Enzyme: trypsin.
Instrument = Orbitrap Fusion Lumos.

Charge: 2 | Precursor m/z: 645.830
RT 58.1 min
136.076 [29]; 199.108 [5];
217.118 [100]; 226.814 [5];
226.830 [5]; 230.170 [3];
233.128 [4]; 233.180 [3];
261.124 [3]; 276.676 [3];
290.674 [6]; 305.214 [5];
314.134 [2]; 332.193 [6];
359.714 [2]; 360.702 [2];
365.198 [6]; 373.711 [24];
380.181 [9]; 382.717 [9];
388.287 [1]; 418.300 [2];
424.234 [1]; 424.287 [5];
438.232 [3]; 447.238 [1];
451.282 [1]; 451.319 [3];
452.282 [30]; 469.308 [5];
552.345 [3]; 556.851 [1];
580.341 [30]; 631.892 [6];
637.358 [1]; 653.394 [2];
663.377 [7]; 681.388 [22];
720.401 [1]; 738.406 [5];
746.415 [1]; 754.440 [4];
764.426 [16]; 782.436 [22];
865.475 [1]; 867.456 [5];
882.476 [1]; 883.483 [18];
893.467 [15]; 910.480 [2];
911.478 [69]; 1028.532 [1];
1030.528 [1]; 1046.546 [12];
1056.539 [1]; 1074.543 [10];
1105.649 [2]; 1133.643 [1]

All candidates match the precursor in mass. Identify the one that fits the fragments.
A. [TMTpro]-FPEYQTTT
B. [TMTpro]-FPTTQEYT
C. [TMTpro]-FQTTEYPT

Option C, [TMTpro]-FQTTEYPT. In terms of matched b and y ions, the counts are 1 for A, 1 for B and 8 for C.

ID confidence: very strong, 99%
Identified fragments: y2 (217.12); b5 (911.48); b1 (452.28); b2 (580.34); imm. Y (136.08); b3 (681.39); b4 (782.44); a5 (883.48); b4-H2O (764.43); b5-H2O (893.47); a6 (1046.55); b6 (1074.54); y3 (380.18); b3-H2O (663.38); y2-H2O (199.11); a1 (424.29); cleaved tag (305.21); YP-CO internal (233.13); a4 (754.44); YP internal (261.12); a2 (552.35); a3 (653.39); b6-H2O (1056.54)